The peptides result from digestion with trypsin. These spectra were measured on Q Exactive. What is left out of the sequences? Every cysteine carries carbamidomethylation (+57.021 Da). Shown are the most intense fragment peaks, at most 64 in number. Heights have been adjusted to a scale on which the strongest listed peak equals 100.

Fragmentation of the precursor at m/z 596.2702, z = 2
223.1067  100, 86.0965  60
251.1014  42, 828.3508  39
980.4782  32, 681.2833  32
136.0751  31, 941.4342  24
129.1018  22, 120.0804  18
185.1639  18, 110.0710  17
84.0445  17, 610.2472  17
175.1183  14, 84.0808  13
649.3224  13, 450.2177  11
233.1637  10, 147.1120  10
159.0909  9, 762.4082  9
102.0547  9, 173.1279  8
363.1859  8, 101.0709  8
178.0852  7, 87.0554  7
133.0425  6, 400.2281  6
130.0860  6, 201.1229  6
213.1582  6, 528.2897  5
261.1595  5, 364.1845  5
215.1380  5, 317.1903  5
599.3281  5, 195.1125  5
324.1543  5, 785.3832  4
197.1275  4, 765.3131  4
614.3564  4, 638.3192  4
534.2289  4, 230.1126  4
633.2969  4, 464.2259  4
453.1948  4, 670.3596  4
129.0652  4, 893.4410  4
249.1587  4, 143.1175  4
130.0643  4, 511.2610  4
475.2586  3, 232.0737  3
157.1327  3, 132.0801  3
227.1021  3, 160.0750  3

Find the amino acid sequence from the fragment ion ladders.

Taking the precursor at m/z 596.2702 with its charge of 2+, we get a neutral mass of 1190.526 Da.

Here is the y series, read from the C-terminus and starting from water plus a proton (19.018):
y1 147.1120: +128.0942 = K
y3 363.1859: +216.0739 = a gap consistent with D + T, or E + S
y4 450.2177: +87.0318 = S
y5 610.2472: +160.0295 = C(+57.02)
y6 681.2833: +71.0361 = A
y7 828.3508: +147.0675 = F
y8 941.4342: +113.0834 = L/I
From the final y ion to the whole peptide (MH+): 250.10 = a gap consistent with S + Y

b ladder as read from the N-terminus, with a proton (1.007) as the base:
b2 251.1014: +250.0941 = a gap consistent with S + Y
b3 364.1845: +113.0831 = L/I

From these steps alone: [250.0941 Da]LFACS[216.0739 Da]K. L = Leu or Ile.

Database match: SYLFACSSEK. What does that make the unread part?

250.0941 = SY (calculated 250.095)
216.0739 = SE (calculated 216.075)
The peptide's calculated mass is 1190.528 Da.

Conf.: near certain
Assignments: y1 +K 147.1120, y3 +SE 363.1859, y4 +S 450.2177, y5 +C 610.2472, y6 +A 681.2833, y7 +F 828.3508, y8 +L 941.4342, b2 +SY 251.1014, b3 +L 364.1845, y1-H2O 129.1018, y1-NH3 130.0860, a2 223.1067, int. AC 232.0737, int. LF-CO 233.1637, int. LF 261.1595, E-H2O immonium 84.0445, K-NH3 immonium 84.0808, L/I immonium 86.0965, E immonium 102.0547, F immonium 120.0804, C(cam) immonium 133.0425, Y immonium 136.0751
Probably co-isolated: VISMISNVSSR (2+), giving y1 175.1183, b2 213.1582, y6 649.3224, y7 762.4082, y8 893.4410, y9 980.4782